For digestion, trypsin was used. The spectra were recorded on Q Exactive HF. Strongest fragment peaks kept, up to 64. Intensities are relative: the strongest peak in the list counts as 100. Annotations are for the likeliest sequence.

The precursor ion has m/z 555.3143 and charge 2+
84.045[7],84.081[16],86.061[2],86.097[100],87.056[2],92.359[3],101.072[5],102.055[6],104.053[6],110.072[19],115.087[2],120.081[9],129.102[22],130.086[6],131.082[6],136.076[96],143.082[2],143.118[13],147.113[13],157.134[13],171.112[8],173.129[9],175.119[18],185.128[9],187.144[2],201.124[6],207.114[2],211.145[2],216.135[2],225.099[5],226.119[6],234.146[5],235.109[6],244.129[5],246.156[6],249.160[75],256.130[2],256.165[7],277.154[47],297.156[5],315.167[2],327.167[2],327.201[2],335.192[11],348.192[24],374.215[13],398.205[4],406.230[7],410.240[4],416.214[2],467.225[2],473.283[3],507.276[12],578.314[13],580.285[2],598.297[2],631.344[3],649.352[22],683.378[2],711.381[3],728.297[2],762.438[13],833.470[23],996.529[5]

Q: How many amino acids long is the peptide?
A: It has 11 residues.

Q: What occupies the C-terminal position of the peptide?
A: Lysine, symbol K.

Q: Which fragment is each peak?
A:
* 147.11 = y1+
* 234.15 = y2+
* 335.19 = y3+
* 406.23 = y4+
* 507.28 = y5+
* 578.31 = y6+
* 649.35 = y7+
* 762.44 = y8+
* 833.47 = y9+
* 996.53 = y10+
* 277.15 = b2+
* 348.19 = b3+
* 129.10 = y1-H2O+
* 130.09 = y1-NH3+
* 216.14 = y2-H2O+
* 631.34 = y7-H2O+
* 249.16 = a2+
* 115.09 = internal AA-CO
* 143.08 = internal AA
* 157.13 = internal AI-CO
* 185.13 = internal AI
* 207.11 = internal YA-CO
* 226.12 = internal AAT-H2O
* 235.11 = internal YA
* 244.13 = internal AAT
* 256.17 = internal AIA
* 315.17 = internal AATA
* 327.20 = internal AIAA
* 84.08 = K-NH3 immonium
* 86.10 = L/I immonium
* 136.08 = Y immonium

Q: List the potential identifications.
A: LYAIAATATSK
Confidence in the match: 99%

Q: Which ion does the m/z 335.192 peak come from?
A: The peak at m/z 335.192 is y3+: the last 3 residues (TSK), charge 1+.

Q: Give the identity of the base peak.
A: The m/z 86.097 peak is L/I immonium, meaning the immonium ion of leucine or isoleucine.

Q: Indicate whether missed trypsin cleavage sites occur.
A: None.